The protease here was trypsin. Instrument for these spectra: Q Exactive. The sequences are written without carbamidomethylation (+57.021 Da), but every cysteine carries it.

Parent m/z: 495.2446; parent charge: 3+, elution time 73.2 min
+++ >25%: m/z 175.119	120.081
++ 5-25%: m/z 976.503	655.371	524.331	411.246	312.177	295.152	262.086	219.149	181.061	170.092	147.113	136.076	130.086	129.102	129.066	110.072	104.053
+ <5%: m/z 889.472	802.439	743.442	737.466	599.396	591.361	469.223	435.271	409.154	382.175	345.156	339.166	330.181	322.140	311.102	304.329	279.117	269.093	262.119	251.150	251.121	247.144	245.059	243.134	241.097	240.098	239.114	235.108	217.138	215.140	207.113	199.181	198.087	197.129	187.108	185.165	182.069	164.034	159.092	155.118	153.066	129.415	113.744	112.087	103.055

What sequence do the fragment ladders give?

The precursor has m/z 495.2446 and charge 3+, which gives a neutral mass of 1482.712 Da.

Reading from the C-terminal end, the y series starts at water plus a proton (19.018):
y1 175.119: +156.101 = R
y2 312.177: +137.058 = H
y3 411.246: +99.069 = V
y4 524.331: +113.085 = L/I
y5 655.371: +131.040 = M
y6 802.439: +147.068 = F
y7 889.472: +87.033 = S
y8 976.503: +87.031 = S
Last y -> MH+ (whole peptide): 507.22 = a gap, left open

Beginning at a proton (1.007), read the b ions from the N-terminus:
b2 262.086: +261.079 = a gap that could be C(+57.02) + T, or M(+15.99) + N
b3 409.154: +147.068 = F

Given the precursor mass, the b ion at 409.154 and the y ion at 976.503 break bonds that are 99.07 apart: V

From these steps alone: [261.079 Da]FVSSFMLVHR. L is written for L/I.

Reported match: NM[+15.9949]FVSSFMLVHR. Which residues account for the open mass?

Gap 261.079 -> NM[+15.9949] (261.078)
Total: 1482.711 Da calculated, 1482.712 Da from the precursor.

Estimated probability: 99%
Ion assignments:
M immonium 104.053
H immonium 110.072
R-NH3 immonium 112.087
F immonium 120.081
y1 175.119
int. VS 187.108
b2-CH4SO 198.087
int. SF-CO 207.113
int. FV-CO 219.149
int. SF 235.108
b2-NH3 245.059
int. FV 247.144
int. FM-CO 251.121
b2 262.086
int. FM 279.117
y2-NH3 295.152
y2 312.177
int. SSF 322.140
b3-CH4SO 345.156
b3 409.154
y3 411.246
y4 524.331
y5 655.371
y6 802.439
y7 889.472
y8 976.503